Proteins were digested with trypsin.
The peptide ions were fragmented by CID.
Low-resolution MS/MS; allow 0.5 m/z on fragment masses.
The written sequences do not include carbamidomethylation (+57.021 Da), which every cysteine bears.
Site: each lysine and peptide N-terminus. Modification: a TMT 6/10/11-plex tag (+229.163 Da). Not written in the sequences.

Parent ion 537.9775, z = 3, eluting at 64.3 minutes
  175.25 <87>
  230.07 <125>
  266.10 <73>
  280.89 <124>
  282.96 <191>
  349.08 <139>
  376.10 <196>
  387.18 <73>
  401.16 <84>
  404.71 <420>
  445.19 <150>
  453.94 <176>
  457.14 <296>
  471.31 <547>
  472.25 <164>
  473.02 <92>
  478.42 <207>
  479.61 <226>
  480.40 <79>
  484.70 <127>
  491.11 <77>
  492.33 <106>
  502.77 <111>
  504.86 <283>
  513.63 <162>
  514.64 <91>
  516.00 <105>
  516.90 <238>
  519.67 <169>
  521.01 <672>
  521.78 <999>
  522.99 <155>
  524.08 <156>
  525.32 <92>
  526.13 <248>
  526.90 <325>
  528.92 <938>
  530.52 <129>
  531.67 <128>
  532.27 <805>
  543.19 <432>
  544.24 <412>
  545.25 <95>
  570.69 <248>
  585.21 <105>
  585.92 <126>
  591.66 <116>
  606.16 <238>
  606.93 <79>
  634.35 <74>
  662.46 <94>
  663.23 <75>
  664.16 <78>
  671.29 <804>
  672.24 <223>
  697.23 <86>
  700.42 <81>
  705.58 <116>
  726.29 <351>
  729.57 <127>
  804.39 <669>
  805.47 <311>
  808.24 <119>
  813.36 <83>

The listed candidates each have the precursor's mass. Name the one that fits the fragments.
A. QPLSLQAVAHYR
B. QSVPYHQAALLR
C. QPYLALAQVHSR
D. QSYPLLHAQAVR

Answer: B
Ion matches (b and y): 3 for A, 14 for B, 3 for C and 9 for D.

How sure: very high
Peak annotations: y3 = 401.16 | y7++ = 404.71 | b2 = 445.19 | b6++ = 471.31 | precursor-H2O+++ = 532.27 | y5 = 543.19 | b8++ = 570.69 | b9++ = 606.16 | y6 = 671.29 | y6 M+1 = 672.24 | b5 = 804.39 | b5 M+1 = 805.47 | y7 = 808.24